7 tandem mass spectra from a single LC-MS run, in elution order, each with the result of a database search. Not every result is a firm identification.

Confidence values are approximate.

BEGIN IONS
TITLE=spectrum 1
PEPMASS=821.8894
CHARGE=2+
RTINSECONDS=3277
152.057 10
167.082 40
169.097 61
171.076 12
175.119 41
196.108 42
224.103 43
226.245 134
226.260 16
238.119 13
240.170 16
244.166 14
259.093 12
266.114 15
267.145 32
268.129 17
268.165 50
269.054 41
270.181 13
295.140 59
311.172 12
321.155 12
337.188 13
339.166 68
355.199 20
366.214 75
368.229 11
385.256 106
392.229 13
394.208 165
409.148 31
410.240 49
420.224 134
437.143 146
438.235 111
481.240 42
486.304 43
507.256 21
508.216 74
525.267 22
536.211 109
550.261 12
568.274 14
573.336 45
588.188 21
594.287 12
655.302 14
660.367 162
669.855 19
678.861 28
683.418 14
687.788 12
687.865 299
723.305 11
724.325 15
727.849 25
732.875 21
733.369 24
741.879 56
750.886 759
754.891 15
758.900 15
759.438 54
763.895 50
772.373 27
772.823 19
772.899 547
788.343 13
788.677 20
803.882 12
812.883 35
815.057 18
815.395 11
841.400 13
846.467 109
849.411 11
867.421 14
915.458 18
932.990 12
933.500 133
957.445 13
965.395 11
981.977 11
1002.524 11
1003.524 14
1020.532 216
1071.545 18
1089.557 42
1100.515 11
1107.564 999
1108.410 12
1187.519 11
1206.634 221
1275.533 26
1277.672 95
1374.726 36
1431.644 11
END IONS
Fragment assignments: y1 = 175.12; y3 = 385.26; y4 = 486.30; y5 = 573.34; y6 = 660.37; y7 = 759.44; y8 = 846.47; y9 = 933.50; y10 = 1020.53; y11 = 1107.56; y12 = 1206.63; y13 = 1277.67; y14 = 1374.73; y14++ = 687.87; b2 = 269.05; b4 = 437.14; b5 = 536.21; y3-NH3 = 368.23; y10-H2O = 1002.52; y11-H2O = 1089.56; y14-H2O++ = 678.86; b2-H3PO4 = 171.08; b3-H3PO4 = 268.13; b4-H3PO4 = 339.17; b5-H3PO4 = 438.24; b6-H3PO4 = 525.27; b10-H2O = 965.40; a4 = 409.15; a5 = 508.22; p-H3PO4++ = 772.90; p-H2O++ = 812.88; internal-PA = 169.10; internal-PAV = 268.17; internal-PAVS = 355.20
Ranked matches:
#1 TS[+79.9663]PAVSSSSVSSTPLR (strong, 90%)
#2 T[+79.9663]SPAVSSSSVSSTPLR (very weak, 10%)
Localization is not certain.
Calculated monoisotopic mass: 1641.7611 Da; Cleavages seen: 13 of 15; Neutral mass: 1641.764 Da

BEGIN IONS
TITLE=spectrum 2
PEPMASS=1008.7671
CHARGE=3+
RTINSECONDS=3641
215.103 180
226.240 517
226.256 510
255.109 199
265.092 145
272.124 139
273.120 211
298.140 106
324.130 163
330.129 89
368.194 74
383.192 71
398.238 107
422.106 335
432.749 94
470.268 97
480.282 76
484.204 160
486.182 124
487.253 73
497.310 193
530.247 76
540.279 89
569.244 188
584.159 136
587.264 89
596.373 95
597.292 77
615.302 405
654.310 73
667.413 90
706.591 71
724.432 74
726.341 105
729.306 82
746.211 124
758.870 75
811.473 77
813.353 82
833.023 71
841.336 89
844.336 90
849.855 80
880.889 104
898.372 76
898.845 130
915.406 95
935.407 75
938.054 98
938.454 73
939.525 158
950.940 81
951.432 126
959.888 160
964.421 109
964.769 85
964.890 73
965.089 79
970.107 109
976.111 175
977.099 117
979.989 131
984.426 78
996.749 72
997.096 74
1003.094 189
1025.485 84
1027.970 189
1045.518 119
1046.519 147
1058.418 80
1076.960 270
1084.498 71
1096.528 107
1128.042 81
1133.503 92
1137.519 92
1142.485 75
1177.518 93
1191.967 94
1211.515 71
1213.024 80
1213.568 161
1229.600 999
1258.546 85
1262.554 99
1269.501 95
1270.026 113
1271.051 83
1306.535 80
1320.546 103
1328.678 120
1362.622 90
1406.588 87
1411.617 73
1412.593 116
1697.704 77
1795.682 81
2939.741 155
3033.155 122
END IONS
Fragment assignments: y10 = 1045.52; y12 = 1229.60; y12++ = 615.30; y13 = 1328.68; y18++ = 984.43; y24++ = 1269.50; b3 = 273.12; b5 = 487.25; b17 = 1795.68; y25-H3PO4++ = 1271.05; b3-H2O = 255.11; b4-H2O = 368.19; b6-H2O = 540.28; b17-H3PO4 = 1697.70; p-H3PO4+++ = 976.11; p-NH3+++ = 1003.09; internal-SPS = 272.12; y10 isotope = 1046.52
Ranked matches:
#1 ANSLTASS[+79.9663]TGSS[+79.9663]DDNKVPSPSTNEAAEVK (very weak, 20%)
#2 ANSLTAS[+79.9663]STGSS[+79.9663]DDNKVPSPSTNEAAEVK (very weak, 15%)
#3 ANSLTAS[+79.9663]S[+79.9663]TGSSDDNKVPSPSTNEAAEVK (very weak, 10%)
#4 ANSLTASSTGS[+79.9663]S[+79.9663]DDNKVPSPSTNEAAEVK (very weak, 10%)
Localization is not certain.
Neutral mass: 3023.279 Da

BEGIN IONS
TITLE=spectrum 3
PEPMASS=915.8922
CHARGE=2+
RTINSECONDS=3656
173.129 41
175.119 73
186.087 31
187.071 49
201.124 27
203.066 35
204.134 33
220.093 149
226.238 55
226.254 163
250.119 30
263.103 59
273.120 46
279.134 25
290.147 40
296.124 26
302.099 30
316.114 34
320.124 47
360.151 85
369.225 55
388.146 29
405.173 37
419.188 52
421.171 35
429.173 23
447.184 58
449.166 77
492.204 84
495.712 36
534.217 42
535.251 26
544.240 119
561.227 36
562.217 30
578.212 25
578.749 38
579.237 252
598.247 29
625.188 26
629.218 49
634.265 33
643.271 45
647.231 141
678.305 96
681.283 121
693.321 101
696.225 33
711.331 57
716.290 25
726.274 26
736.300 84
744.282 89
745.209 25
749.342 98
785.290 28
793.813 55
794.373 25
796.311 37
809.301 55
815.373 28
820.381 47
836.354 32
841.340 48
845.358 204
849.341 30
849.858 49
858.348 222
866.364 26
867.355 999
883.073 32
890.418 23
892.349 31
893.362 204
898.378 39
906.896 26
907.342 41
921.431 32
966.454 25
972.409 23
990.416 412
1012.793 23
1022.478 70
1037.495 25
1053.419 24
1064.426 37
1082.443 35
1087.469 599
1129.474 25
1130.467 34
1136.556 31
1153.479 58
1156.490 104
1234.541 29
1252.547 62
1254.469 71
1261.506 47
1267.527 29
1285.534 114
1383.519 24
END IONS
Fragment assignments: y2 = 220.09; y4 = 405.17; y5 = 492.20; y6 = 579.24; y7 = 678.31; y8 = 749.34; y9 = 820.38; y10 = 921.43; y11 = 1022.48; b6 = 625.19; b7 = 696.23; b8 = 809.30; b11 = 1082.44; b12 = 1153.48; b13 = 1252.55; y2-NH3 = 203.07; y4-NH3 = 388.15; y6-H2O = 561.23; b7-H3PO4 = 598.25; b8-H3PO4 = 711.33; b9-H2O = 892.35; b11-H2O = 1064.43; b13-H2O = 1234.54
Ranked matches:
#1 ASSS[+79.9663]PDAITTAAVSSGQSN (moderate, 75%)
#2 ASS[+79.9663]SPDAITTAAVSSGQSN (very weak, 15%)
#3 AS[+79.9663]SSPDAITTAAVSSGQSN (very weak, 5%)
Localization is not certain.
Neutral mass: 1829.770 Da

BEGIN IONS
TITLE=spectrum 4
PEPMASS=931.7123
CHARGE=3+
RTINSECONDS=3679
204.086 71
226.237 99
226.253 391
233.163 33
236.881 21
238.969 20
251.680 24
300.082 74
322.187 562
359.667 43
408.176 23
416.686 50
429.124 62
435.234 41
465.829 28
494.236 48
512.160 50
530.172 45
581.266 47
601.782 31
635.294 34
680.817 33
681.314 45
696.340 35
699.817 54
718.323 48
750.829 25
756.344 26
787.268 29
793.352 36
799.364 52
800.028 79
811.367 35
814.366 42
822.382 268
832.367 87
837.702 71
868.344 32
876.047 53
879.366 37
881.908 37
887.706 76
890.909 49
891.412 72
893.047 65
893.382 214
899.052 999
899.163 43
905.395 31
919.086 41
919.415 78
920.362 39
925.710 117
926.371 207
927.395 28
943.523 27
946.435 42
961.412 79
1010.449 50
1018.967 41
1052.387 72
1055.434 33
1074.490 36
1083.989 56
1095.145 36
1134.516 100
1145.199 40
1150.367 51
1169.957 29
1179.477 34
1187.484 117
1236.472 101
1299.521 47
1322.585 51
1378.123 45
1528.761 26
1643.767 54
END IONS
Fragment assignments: y2 = 322.19; y4 = 494.24; y5 = 581.27; y6 = 718.32; y6++ = 359.67; y7 = 832.37; y7++ = 416.69; y8 = 961.41; y9 = 1074.49; y10++ = 601.78; y12++ = 680.82; y14 = 1643.77; y14++ = 822.38; y15++ = 890.91; y17++ = 1018.97; y20+++ = 799.36; y21+++ = 837.70; y22+++ = 876.05; b9 = 1150.37; b21++ = 1236.47; y7-H2O = 814.37; y7-NH3++ = 408.18; y15-H2O++ = 881.91; y16-NH3++ = 946.44; y17-NH3++ = 1010.45; b3-H3PO4 = 300.08; b4-H3PO4 = 429.12; b5-H3PO4 = 530.17; b7-H3PO4 = 787.27; b9-H3PO4 = 1052.39; b20-H2O++ = 1169.96; b21-H3PO4++ = 1187.48; p-H3PO4+++ = 899.05; p-H2O+++ = 925.71; y12++ isotope = 681.31; y15++ isotope = 891.41
Ranked matches:
#1 S[+79.9663]DDETEQQHPWGTQIENHSGDFR (strong, 95%)
Calculated monoisotopic mass: 2792.1100 Da; Cleavages seen: 15 of 22; Neutral mass: 2792.115 Da

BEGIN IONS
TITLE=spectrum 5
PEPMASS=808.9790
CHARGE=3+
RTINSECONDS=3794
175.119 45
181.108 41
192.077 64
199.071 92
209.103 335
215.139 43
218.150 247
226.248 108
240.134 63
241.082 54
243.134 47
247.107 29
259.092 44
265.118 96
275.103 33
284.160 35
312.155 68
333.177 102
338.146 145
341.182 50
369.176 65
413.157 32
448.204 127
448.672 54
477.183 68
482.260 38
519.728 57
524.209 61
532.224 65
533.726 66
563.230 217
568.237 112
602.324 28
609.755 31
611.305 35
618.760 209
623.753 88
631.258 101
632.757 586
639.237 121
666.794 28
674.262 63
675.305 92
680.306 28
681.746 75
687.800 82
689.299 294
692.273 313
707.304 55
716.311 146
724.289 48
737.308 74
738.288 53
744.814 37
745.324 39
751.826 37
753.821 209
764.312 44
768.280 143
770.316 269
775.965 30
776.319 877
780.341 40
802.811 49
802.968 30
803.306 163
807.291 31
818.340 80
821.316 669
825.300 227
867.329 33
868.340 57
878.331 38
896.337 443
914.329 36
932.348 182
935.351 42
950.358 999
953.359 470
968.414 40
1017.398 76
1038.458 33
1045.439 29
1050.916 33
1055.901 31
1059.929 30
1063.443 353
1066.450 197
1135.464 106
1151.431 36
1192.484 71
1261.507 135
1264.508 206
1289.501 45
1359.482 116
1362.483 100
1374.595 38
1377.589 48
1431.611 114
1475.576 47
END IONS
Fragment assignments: y2 = 218.15; y3 = 333.18; y4 = 448.20; y5 = 563.23; y6 = 692.27; y7 = 821.32; y8 = 950.36; y9 = 1063.44; y9++ = 532.22; y10 = 1192.48; y11 = 1359.48; b2 = 209.10; b3 = 338.15; b5 = 524.21; b6 = 639.24; b7 = 768.28; b8 = 825.30; b8++ = 413.16; b9 = 896.34; b9++ = 448.67; b10 = 953.36; b10++ = 477.18; b11 = 1066.45; b11++ = 533.73; b13 = 1362.48; b13++ = 681.75; b14 = 1475.58; b14++ = 738.29; b15++ = 802.81; b16++ = 867.33; y6-H2O = 674.26; y8-H2O = 932.35; y9-H2O = 1045.44; y11-H3PO4 = 1261.51; y11-H3PO4++ = 631.26; y12-H3PO4 = 1374.60; y12-H3PO4++ = 687.80; y13-H3PO4 = 1431.61; y13-H3PO4++ = 716.31; y14-H3PO4++ = 751.83; y15-H3PO4++ = 780.34; y20-H3PO4++ = 1059.93; b8-H2O = 807.29; b9-H2O = 878.33; b10-H2O = 935.35; b12-H3PO4 = 1135.46; b12-H3PO4++ = 568.24; b13-H3PO4 = 1264.51; b13-H3PO4++ = 632.76; b14-H3PO4 = 1377.59; b14-H3PO4++ = 689.30; b15-H3PO4++ = 753.82; b16-H3PO4++ = 818.34; a2 = 181.11; a9 = 868.34; p-H3PO4+++ = 776.32; p-H2O+++ = 802.97; p-NH3+++ = 803.31; internal-EL-CO = 215.14; internal-EE-H2O = 241.08; internal-EL = 243.13; internal-EE = 259.09
Ranked matches:
#1 AHEGEDEGAGLS[+79.9663]ELEEEDDDAK (very strong, 99%)
Calculated monoisotopic mass: 2423.9126 Da; Cleavages seen: 18 of 21; Neutral mass: 2423.915 Da

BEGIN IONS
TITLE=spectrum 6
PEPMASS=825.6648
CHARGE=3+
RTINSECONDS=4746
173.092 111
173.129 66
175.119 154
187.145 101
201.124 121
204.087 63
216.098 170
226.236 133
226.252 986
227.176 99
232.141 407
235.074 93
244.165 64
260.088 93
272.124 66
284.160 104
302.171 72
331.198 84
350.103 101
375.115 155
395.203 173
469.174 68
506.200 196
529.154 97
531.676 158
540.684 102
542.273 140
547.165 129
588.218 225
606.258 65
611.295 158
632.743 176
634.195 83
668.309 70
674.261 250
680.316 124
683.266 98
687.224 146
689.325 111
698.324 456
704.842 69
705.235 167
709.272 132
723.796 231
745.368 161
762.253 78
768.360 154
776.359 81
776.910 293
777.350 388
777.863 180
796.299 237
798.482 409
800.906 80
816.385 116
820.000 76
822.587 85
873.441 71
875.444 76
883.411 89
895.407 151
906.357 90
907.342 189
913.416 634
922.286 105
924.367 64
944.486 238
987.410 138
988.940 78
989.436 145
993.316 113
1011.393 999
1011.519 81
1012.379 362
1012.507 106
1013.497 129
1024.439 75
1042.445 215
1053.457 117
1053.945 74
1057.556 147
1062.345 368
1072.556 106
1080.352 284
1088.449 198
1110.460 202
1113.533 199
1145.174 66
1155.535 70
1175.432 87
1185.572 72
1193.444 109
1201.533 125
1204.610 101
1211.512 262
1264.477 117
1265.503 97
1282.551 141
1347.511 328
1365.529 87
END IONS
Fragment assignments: y1 = 175.12; y2 = 232.14; y3 = 395.20; y4 = 542.27; y5 = 709.27; y6 = 796.30; y7 = 924.37; y8 = 1011.39; y8++ = 506.20; y9 = 1110.46; y10 = 1211.51; y10++ = 606.26; y11 = 1282.55; y12++ = 698.32; y14++ = 777.35; b3 = 260.09; b4 = 375.12; b6 = 547.17; b7 = 634.20; b8 = 705.24; b9 = 762.25; b10 = 922.29; b11 = 993.32; b12 = 1080.35; b13 = 1193.44; b14 = 1264.48; b15 = 1365.53; y5-H3PO4 = 611.30; y7-H2O = 906.36; y7-NH3 = 907.34; y8-H3PO4 = 913.42; y10-H3PO4 = 1113.53; b6-H2O = 529.15; b8-H2O = 687.22; b12-H2O = 1062.35; b13-H2O = 1175.43; b15-H2O = 1347.51; internal-AT = 173.09; internal-SL-CO = 173.13; internal-SL = 201.12; internal-SQ = 216.10
Ranked matches:
#1 DGSDGDSAGC[+57.0215]ASLATVSQSS[+79.9663]FYGR (very strong, 99%)
Calculated monoisotopic mass: 2473.9693 Da; Cleavages seen: 20 of 23; Neutral mass: 2473.973 Da

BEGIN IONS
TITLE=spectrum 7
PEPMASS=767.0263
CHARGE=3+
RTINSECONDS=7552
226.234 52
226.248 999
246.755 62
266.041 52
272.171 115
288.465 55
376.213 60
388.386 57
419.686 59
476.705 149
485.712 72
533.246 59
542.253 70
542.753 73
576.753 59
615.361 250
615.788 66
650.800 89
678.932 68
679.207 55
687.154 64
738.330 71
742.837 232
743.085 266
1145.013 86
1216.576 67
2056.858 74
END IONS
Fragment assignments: y2 = 272.17; y5 = 615.36; y10 = 1216.58; b9++ = 485.71; b10++ = 542.25; b11++ = 615.79; b9-H2O++ = 476.71; b10-H2O++ = 533.25; b10++ isotope = 542.75
Ranked matches:
#1 HHHPSSDATLFSSS[+79.9663]LPVFPR (weak, 40%)
#2 HHHPSSDATLFSS[+79.9663]SLPVFPR (very weak, 30%)
#3 HHHPSSDATLFS[+79.9663]SSLPVFPR (very weak, 15%)
Localization is not certain.
Neutral mass: 2298.057 Da

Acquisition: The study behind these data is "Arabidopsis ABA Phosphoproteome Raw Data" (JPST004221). Sample species: Arabidopsis thaliana. The study tracks how the Arabidopsis phosphoproteome responds to abscisic acid over time in shoots and roots. Two-week-old wild-type Col-0 seedlings were treated with 50 µM ABA for 0, 15, 30 and 90 min, with three independent biological replicates per condition. The sample: strain: Col-0; genotype: wild type; material: root; treatment: abscisic acid (ABA); dose: 50 µM; time: 0 min; extract: phosphopeptide enrichment (HAMMOC). Digest: trypsin. Fragmentation: HCD; instrument: Q Exactive.